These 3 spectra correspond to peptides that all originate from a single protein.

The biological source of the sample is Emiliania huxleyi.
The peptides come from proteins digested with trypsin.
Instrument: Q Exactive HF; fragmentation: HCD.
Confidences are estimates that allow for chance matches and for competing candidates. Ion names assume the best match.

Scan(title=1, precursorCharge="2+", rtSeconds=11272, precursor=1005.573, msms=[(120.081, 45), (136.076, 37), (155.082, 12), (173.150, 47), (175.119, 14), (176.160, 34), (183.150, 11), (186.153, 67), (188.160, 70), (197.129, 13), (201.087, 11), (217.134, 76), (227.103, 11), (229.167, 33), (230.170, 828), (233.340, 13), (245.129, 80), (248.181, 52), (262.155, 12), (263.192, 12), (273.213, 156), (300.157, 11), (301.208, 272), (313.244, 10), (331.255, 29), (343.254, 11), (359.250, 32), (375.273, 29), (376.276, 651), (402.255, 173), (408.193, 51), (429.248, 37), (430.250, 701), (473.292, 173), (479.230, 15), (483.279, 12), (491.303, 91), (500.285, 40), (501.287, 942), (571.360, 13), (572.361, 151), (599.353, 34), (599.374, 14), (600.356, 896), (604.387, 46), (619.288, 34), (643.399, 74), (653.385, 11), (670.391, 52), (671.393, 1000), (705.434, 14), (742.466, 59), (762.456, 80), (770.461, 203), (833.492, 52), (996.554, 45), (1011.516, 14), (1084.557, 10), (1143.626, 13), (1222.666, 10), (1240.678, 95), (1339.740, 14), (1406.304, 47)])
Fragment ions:
120.08,Imm-F
136.08,Imm-Y
197.13,int VP
201.09,int EA
217.13,int PF-28
230.17,tag ion
245.13,int PF
273.21,a1
300.16,int EAV
301.21,b1
359.25,y1-17
376.28,y1
402.26,a2
408.19,int PFY
430.25,b2
473.29,a3
479.23,int PFYA
483.28,b3-18
491.30,y2
501.29,b3
572.36,a4
600.36,b4
604.39,y3
643.40,a5
653.39,b5-18
671.39,b5
705.43,y4
742.47,a6
762.46,y5
770.46,b6
833.49,y6
996.55,y7
1143.63,y8
1222.67,y9-18
1240.68,y9
1339.74,y10
Candidate sequences:
1. [+229.1629]-AEAVAVPFYAGTLDK[+229.1629] (99%)

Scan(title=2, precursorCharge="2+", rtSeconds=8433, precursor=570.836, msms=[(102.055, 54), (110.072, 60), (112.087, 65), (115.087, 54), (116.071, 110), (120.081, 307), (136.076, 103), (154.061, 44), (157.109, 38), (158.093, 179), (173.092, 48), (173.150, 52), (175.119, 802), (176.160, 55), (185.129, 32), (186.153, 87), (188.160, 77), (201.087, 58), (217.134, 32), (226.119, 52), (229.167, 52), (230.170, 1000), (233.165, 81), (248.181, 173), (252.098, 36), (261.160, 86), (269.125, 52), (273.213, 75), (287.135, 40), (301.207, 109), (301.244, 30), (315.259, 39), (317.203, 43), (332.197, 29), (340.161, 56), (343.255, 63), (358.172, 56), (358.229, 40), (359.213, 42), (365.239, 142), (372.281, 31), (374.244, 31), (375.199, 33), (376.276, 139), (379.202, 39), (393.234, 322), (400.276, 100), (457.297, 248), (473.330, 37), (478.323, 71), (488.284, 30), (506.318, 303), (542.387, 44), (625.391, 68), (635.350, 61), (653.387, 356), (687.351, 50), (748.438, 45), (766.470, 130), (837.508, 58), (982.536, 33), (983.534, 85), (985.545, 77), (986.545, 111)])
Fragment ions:
102.06,Imm-E
112.09,Imm-R-17
120.08,Imm-F
136.08,Imm-Y
157.11,y1-18
158.09,y1-17
173.09,int AE-28
175.12,y1
185.13,int LA
201.09,int AE
230.17,tag ion
233.17,int IF-28
261.16,int IF
287.14,y2-17
332.20,int FLA
358.17,y3-17
365.24,a1
374.24,int IFL
375.20,y3
393.23,b1
478.32,a2
488.28,y4
506.32,b2
625.39,a3
635.35,y5
653.39,b3
748.44,y6
766.47,b4
837.51,b5
Candidate sequences:
1. [+229.1629]-YIFLAER (99%)

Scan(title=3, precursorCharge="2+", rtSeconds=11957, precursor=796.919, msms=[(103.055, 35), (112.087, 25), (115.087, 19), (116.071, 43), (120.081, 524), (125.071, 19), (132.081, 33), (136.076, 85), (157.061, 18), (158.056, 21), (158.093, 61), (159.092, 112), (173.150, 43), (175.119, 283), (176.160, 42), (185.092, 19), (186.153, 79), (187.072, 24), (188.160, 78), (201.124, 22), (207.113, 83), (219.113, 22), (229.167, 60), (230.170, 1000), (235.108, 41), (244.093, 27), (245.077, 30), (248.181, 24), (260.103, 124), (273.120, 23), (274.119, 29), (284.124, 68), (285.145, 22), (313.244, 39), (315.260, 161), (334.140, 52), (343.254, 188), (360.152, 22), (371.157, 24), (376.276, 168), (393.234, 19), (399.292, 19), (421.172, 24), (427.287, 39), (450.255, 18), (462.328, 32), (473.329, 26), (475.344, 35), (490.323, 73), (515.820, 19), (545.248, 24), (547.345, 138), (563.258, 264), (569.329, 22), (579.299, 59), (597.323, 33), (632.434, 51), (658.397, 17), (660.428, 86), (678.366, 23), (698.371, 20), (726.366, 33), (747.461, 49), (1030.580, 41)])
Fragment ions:
112.09,Imm-R-17
120.08,Imm-F
158.09,y1-17
159.09,Imm-W
175.12,y1
185.09,int SP
187.07,int AD
201.12,int LS
230.17,tag ion
273.12,y2-17
274.12,int WS
284.12,int PAD
315.26,a1
343.25,b1
360.15,y3-17
371.16,int SPAD
462.33,a2
490.32,b2
545.25,y4-18
547.35,b3
563.26,y4
632.43,a4
660.43,b4
747.46,b5
1030.58,b8
Candidate sequences:
1. [+229.1629]-LFGLSPADWSDR (99%)

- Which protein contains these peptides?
  Tic110 (Tic110, R1ELU4).

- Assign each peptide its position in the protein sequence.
  YIFLAER (239-245), LFGLSPADWSDR (266-277), AEAVAVPFYAGTLDK (278-292).

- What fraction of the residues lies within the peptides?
  Coverage = 34/1064 residues = 3%.